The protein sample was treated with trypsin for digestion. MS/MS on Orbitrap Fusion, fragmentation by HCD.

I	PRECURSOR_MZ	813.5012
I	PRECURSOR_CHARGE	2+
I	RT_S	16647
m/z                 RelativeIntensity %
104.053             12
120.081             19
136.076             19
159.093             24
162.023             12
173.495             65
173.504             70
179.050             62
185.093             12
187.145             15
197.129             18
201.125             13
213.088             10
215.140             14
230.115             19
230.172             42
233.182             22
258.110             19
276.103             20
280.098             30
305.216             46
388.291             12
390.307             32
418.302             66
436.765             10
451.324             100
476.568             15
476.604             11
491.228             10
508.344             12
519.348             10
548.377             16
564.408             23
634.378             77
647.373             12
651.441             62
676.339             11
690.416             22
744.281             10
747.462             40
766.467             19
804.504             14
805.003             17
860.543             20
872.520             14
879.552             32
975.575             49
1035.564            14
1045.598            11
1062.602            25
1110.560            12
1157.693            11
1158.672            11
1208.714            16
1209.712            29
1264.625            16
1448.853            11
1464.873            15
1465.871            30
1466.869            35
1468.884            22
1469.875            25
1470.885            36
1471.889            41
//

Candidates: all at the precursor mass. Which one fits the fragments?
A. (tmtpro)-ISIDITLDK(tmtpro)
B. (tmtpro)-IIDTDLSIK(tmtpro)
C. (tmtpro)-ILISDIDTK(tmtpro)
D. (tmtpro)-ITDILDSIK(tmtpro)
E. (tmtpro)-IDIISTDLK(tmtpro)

D, (tmtpro)-ITDILDSIK(tmtpro). Matching the b and y ions to the spectrum gives 3 for A, 9 for B, 3 for C, 13 for D and 5 for E.

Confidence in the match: 0.99
Matched peaks:
* 305.216 = tag ion
* 390.307 = a(1)
* 418.302 = b(1)
* 451.324 = y(1)
* 519.348 = b(2)
* 564.408 = y(2)
* 634.378 = b(3)
* 651.441 = y(3)
* 747.462 = b(4)
* 766.467 = y(4)
* 804.504 = precursor-H2O²⁺
* 805.003 = precursor-H2O²⁺ iso1
* 860.543 = b(5)
* 879.552 = y(5)
* 975.575 = b(6)
* 1062.602 = b(7)
* 1208.714 = y(8)